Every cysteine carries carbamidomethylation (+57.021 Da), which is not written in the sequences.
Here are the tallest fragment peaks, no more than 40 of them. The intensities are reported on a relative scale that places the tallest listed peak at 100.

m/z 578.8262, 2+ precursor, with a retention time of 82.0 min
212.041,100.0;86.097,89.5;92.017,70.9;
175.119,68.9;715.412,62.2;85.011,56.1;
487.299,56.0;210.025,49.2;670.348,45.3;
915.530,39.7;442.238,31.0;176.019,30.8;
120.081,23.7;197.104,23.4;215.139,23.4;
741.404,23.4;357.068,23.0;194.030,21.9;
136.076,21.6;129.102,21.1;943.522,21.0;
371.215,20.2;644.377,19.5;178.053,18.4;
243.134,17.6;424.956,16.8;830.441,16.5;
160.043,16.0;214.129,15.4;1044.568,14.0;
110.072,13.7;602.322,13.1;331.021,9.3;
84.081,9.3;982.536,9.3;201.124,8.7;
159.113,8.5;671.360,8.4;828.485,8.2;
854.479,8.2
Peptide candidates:
1. GRLDLDALQR (near certain, 99%)
PTMs: none; Calculated mass: 1155.6360 Da; Explained intensity: 40%; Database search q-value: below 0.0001; Measured neutral mass: 1155.638 Da; Residues the ladder does not order: G1-R2, A7-L8
Assignments:
212.041,100.0 (?);86.097,89.5 (immonium L/I);92.017,70.9 (?);
175.119,68.9 (y1);715.412,62.2 (y6);85.011,56.1 (?);
487.299,56.0 (y4);210.025,49.2 (?);670.348,45.3 (b6);
915.530,39.7 (?);442.238,31.0 (b4);176.019,30.8 (?);
120.081,23.7 (?);197.104,23.4 (b2-17);215.139,23.4 (?);
741.404,23.4 (?);357.068,23.0 (?);194.030,21.9 (?);
136.076,21.6 (?);129.102,21.1 (?);943.522,21.0 (y8);
371.215,20.2 (?);644.377,19.5 (?);178.053,18.4 (?);
243.134,17.6 (?);424.956,16.8 (?);830.441,16.5 (y7);
160.043,16.0 (?);214.129,15.4 (b2);1044.568,14.0 (?);
110.072,13.7 (?);602.322,13.1 (y5);331.021,9.3 (?);
84.081,9.3 (?);982.536,9.3 (b9);201.124,8.7 (?);
159.113,8.5 (?);671.360,8.4 (?);828.485,8.2 (?);
854.479,8.2 (b8)

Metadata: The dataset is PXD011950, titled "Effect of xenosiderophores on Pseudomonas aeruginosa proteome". Sample species: Pseudomonas aeruginosa PAO1. Sample conditions: strain: PAO1; material: cell lysate; medium: iron-starvation medium. The proteins had been digested by trypsin. Spectrometer: Q Exactive.